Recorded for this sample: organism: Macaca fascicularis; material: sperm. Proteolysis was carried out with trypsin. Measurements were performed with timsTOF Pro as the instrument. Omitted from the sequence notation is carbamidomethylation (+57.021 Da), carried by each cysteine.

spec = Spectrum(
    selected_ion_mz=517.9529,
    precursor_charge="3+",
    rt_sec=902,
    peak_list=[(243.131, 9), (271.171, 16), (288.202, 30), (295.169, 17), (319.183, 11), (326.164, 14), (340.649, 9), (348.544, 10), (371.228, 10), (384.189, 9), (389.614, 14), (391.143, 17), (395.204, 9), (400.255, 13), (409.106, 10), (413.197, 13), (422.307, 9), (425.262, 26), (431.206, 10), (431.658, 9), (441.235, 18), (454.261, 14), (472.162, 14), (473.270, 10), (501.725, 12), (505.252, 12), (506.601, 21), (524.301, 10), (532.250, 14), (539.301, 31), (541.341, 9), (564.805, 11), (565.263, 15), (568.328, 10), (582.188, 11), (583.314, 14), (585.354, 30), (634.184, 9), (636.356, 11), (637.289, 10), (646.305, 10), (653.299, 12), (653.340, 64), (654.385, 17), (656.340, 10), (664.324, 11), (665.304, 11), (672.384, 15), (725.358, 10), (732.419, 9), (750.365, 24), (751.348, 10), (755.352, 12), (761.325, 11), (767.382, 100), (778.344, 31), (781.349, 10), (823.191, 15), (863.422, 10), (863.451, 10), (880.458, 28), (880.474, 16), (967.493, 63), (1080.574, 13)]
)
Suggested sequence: KLETLSLNNNHLR
Probability correct: 0.99
Modified residues: none; Elemental formula: C66H114N22O21; Monoisotopic mass: 1550.8529 Da; Share of listed intensity explained: 48%; Bond coverage: 9 of 12; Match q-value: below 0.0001; Observed mass: 1550.837 Da; Residues whose order the peaks leave open: K1-E3, L12-R13
Ions assigned: 767.382 (y6), 653.340 (y5), 967.493 (y8), 539.301 (y4), 288.202 (y2), 585.354 (b5), 425.262 (y3), 750.365 (y6-NH3), 654.385 (b6-H2O), 880.474 (y7), 271.171 (y2-NH3), 672.384 (b6), 454.261 (b4-H2O), 1080.574 (y9), 371.228 (b3), 431.206 (int ETLS), 568.328 (b5-NH3), 863.451 (y7-NH3), 384.189 (y6++), 243.131 (int LE)